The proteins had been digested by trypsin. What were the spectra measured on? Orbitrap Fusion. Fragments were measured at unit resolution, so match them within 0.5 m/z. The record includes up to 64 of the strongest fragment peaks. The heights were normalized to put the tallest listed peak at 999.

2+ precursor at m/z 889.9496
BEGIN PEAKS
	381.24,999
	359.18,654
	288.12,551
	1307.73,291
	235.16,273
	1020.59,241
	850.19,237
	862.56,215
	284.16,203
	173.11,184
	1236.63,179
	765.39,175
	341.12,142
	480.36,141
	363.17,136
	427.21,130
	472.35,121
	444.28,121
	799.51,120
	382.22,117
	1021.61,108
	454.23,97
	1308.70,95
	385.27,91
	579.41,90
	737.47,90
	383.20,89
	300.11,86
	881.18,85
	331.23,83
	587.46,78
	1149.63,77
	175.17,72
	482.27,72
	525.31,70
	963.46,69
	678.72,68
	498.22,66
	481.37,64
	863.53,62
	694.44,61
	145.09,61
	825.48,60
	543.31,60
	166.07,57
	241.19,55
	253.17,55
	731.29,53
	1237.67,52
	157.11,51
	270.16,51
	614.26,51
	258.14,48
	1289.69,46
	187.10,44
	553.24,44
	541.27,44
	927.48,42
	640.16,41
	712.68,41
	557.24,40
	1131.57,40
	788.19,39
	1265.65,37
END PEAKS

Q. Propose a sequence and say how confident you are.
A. TADAIASEGTPADVVPHK
ID confidence: 99%
Competing matches: none close

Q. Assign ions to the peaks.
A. 145.09 [a(2)]; 173.11 [b(2)]; 270.16 [b(3)-H2O]; 284.16 [y(2)]; 288.12 [b(3)]; 331.23 [a(4)]; 341.12 [b(4)-H2O]; 359.18 [b(4)]; 363.17 [y(3)-H2O]; 381.24 [y(3)]; 382.22 [y(3) 13C]; 444.28 [a(5)]; 454.23 [b(5)-H2O]; 472.35 [b(5)]; 480.36 [y(4)]; 482.27 [y(9)^2]; 525.31 [b(6)-H2O]; 543.31 [b(6)]; 579.41 [y(5)]; 694.44 [y(6)]; 731.29 [a(8)]; 737.47 [y(15)-H2O^2]; 765.39 [y(7)]; 862.56 [y(8)]; 863.53 [y(8) 13C]; 881.18 [precursor-H2O^2]; 963.46 [y(9)]; 1020.59 [y(10)]; 1021.61 [y(10) 13C]; 1131.57 [y(11)-H2O]; 1149.63 [y(11)]; 1236.63 [y(12)]; 1237.67 [y(12) 13C]; 1289.69 [y(13)-H2O]; 1307.73 [y(13)]; 1308.70 [y(13) 13C]

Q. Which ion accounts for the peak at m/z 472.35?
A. You are looking at b(5) at m/z 472.35, which corresponds to the first 5 residues (TADAI), charge 1+.

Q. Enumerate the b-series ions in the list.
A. b2, b3, b4, b5 and b6.

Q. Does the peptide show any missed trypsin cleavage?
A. No missed sites.